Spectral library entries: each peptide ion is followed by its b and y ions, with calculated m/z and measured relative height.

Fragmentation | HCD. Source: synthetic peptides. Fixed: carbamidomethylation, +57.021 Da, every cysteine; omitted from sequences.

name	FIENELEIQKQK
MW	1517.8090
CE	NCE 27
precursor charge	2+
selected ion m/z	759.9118
147.113 / 1515 y1
261.160 / 5757 b2
275.171 / 2122 y2
390.202 / 1818 b3
403.266 / 2727 y3
504.245 / 909 b4
531.325 / 2727 y4
565.314 / 2424 y9^2
629.836 / 10000 y10^2
633.288 / 2424 b5
644.409 / 2727 y5
686.378 / 3030 y11^2
746.372 / 909 b6
773.452 / 3940 y6
875.415 / 1212 b7
886.536 / 4546 y7
988.499 / 909 b8
1015.578 / 1818 y8
1116.557 / 303 b9
1129.621 / 5151 y9
1258.664 / 6665 y10
1372.711 / 909 b11

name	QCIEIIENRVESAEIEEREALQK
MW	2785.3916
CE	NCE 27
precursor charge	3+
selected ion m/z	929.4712
289.096 / 5000 b2
950.990 / 2500 y16^2
1015.511 / 2500 y17^2
1072.053 / 5000 y18^2
1128.595 / 5000 y19^2
1193.116 / 5000 y20^2
1249.658 / 10000 y21^2
1256.621 / 5000 b21^2
1320.650 / 2500 b22^2

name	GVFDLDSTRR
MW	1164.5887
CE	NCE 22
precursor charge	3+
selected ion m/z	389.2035
157.097 / 700 b2
260.154 / 400 y4^2
374.209 / 1500 y6^2
431.723 / 1500 y7^2
505.257 / 10000 y8^2

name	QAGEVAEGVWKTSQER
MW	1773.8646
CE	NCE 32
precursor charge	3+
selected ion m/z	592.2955
175.119 / 1354 y1
200.103 / 1042 b2
304.162 / 312 y2
374.701 / 833 y6^2
386.167 / 104 b4
432.220 / 417 y3
467.741 / 2396 y7^2
517.275 / 417 y8^2
519.252 / 1979 y4
545.786 / 3230 y9^2
556.273 / 104 b6
610.307 / 3020 y10^2
620.300 / 7085 y5
628.817 / 208 b12^2
645.826 / 10000 y11^2
695.360 / 6353 y12^2
736.362 / 208 b14^2
742.337 / 104 b8
748.395 / 4167 y6
759.881 / 625 y13^2
788.392 / 4062 y14^2
823.910 / 1042 y15^2
934.474 / 4583 y7
1033.542 / 417 y8
1090.564 / 1146 y9
1219.607 / 625 y10
1290.644 / 312 y11

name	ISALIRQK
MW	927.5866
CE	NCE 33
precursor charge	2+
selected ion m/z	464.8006
147.113 / 3701 y1
201.123 / 2100 b2
272.160 / 1100 b3
329.224 / 700 y5^2
364.742 / 1500 y6^2
385.245 / 300 b4
408.259 / 3401 y7^2
431.272 / 1200 y3
544.357 / 3101 y4
657.441 / 3000 y5
728.478 / 6001 y6
815.510 / 10000 y7